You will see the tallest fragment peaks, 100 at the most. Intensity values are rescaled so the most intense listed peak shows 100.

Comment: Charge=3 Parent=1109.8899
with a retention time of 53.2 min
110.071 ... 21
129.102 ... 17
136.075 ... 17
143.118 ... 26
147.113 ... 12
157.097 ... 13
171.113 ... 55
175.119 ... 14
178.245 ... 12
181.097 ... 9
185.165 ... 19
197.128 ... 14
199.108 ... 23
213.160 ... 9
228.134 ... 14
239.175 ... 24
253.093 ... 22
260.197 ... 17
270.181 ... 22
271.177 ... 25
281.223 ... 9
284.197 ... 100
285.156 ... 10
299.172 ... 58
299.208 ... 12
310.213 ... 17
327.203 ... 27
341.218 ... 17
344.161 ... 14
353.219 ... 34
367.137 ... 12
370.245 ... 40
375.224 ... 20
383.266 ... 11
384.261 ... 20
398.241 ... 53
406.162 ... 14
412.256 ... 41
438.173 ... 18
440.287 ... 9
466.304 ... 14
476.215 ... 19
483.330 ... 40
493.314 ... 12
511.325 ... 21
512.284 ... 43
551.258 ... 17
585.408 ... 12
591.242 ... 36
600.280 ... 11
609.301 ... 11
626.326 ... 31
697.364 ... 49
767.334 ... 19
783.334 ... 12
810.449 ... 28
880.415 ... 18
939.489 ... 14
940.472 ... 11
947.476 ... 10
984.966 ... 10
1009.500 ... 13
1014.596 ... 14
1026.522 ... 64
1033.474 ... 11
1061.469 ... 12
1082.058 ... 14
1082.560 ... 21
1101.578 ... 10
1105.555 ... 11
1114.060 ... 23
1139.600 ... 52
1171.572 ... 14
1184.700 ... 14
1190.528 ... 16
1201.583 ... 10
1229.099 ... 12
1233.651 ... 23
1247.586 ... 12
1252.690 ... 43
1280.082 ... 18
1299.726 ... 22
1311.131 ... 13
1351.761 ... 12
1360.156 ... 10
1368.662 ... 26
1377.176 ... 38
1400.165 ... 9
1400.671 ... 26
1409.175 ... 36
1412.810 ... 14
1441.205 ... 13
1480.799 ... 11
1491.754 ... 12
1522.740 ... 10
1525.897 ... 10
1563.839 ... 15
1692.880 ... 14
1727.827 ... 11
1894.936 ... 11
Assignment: GLIVGAPTYNN(deam)GLYHEM(ox)EVLLSEIANHDIK
How sure: highly likely, 90%
Not ruled out: GLIVGAPTYNN(deam)GLYH(ox)EMEVLLSEIANHDIK (less likely, 5%)
The doubt is over which residue is modified.
Calculated monoisotopic mass: 3326.6493 Da
Share of listed intensity explained: 61%
Measured neutral mass: 3326.648 Da
Ions assigned (top candidate): 147.113 y1, 260.197 y2, 375.224 y3, 512.284 y4, 626.326 y5, 697.364 y6, 810.449 y7, 939.489 y8, 1026.522 y9, 1139.600 y10, 1252.690 y11, 1351.761 y12, 1480.799 y13, 947.476 y16^2, 1114.060 y19^2, 1171.572 y20^2, 1409.175 y24^2, 1522.740 y27^2, 171.113 b2, 284.197 b3, 383.266 b4, 440.287 b5, 511.325 b6, 129.102 y1-H2O, 609.301 y5-NH3, 1009.500 y9-NH3, 1563.839 y14-CH4SO, 1692.880 y15-CH4SO, 1082.058 y19-CH4SO^2, 1377.176 y24-CH4SO^2, 1400.671 y24-NH3^2, 493.314 b6-H2O, 143.118 a2, 483.330 a6, 157.097 int(VG), 181.097 int(PT-H2O), 185.165 int(IV-CO), 199.108 int(PT), 213.160 int(IV), 228.134 int(VGA), 253.093 int(HD), 270.181 int(IVG), 299.172 int(IAN), 341.218 int(IVGA), 367.137 int(NHD), 438.173 int(ANHD), 476.215 int(PTYN), 591.242 int(PTYNN(deam)), 110.071 imm H, 136.075 imm Y, 1082.560 y19-CH4SO^2 13C

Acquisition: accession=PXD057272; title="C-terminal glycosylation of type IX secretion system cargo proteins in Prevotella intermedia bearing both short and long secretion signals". This one is from Prevotella intermedia ATCC 25611 = DSM 20706. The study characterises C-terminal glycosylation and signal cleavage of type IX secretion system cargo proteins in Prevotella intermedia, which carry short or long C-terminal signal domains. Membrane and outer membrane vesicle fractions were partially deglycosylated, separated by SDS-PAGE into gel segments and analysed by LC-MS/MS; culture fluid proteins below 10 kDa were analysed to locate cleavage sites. Enzyme: trypsin. Mass spectrometer: Orbitrap Fusion Lumos.